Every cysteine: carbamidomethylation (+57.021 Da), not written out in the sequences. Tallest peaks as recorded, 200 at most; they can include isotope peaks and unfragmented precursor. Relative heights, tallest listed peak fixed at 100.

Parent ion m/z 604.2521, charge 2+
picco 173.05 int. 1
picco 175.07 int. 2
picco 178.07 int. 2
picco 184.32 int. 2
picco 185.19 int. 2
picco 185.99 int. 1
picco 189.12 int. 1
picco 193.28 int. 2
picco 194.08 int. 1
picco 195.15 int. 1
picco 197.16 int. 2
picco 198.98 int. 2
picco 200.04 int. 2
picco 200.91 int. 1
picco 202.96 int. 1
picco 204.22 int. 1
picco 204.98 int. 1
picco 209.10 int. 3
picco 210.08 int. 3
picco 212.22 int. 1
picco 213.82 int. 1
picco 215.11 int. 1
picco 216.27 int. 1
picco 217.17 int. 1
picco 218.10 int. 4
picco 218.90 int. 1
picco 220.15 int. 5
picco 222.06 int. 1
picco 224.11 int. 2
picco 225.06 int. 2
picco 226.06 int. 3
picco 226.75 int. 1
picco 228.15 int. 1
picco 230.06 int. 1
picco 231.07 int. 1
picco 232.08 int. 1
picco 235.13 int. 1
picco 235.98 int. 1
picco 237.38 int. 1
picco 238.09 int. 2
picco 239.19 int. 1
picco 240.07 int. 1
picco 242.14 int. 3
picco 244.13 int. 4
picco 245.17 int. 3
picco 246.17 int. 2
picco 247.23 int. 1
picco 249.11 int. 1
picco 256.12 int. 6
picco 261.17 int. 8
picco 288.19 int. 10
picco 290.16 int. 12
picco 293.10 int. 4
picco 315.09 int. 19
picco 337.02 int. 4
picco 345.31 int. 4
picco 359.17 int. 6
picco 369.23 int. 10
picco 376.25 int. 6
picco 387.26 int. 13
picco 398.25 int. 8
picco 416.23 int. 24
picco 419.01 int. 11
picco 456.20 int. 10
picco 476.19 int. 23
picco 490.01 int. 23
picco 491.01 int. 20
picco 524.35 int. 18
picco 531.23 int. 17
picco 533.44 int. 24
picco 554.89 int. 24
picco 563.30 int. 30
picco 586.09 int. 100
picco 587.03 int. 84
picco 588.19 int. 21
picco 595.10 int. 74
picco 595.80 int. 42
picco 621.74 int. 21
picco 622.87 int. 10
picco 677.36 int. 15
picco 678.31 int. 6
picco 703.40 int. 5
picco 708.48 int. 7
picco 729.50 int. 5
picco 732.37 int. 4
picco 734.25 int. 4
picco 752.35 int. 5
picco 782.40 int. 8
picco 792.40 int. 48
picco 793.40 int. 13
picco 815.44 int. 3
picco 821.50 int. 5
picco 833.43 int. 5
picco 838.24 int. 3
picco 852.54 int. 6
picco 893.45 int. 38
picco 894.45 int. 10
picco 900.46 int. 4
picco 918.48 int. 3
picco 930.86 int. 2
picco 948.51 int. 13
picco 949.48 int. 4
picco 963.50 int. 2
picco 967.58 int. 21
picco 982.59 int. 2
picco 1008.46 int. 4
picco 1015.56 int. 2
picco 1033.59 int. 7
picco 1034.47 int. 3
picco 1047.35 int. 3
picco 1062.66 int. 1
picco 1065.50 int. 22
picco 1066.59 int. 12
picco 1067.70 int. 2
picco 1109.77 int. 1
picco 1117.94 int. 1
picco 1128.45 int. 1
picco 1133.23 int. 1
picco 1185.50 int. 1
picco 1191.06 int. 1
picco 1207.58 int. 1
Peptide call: AAGDTN[+0.9840]NSWDR [0.90] / AAGDTNN[+0.9840]SWDR [0.05]
Calculated mass: 1206.4901 Da
Error: -0.4 ppm
Share of listed intensity explained: 41%
Organism: Saccharomyces cerevisiae
Matched peaks (top candidate): 290.16: y_2; 315.09: b_4; 398.25: b_5-H2O; 416.23: b_5; 476.19: y_3; 524.35: y_9-H2O^2+; 531.23: b_6; 533.44: y_9^2+; 563.30: y_4; 595.10: precursor-H2O^2+; 677.36: y_5; 678.31: y_5 13C; 732.37: b_8; 792.40: y_6; 793.40: y_6 13C; 893.45: y_7; 894.45: y_7 13C; 900.46: b_9-H2O; 918.48: b_9; 1008.46: y_8; 1065.50: y_9; 1066.59: y_9 13C

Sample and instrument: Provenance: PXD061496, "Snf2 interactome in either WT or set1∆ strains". The sample is from Saccharomyces cerevisiae. The sample: material: Snf2-GFP affinity purification; extract: GFP nanobody pull-down, in-gel trypsin digest. The peptides result from digestion with trypsin. Run on Orbitrap Fusion. Expect fragment mass errors of up to 0.5 m/z.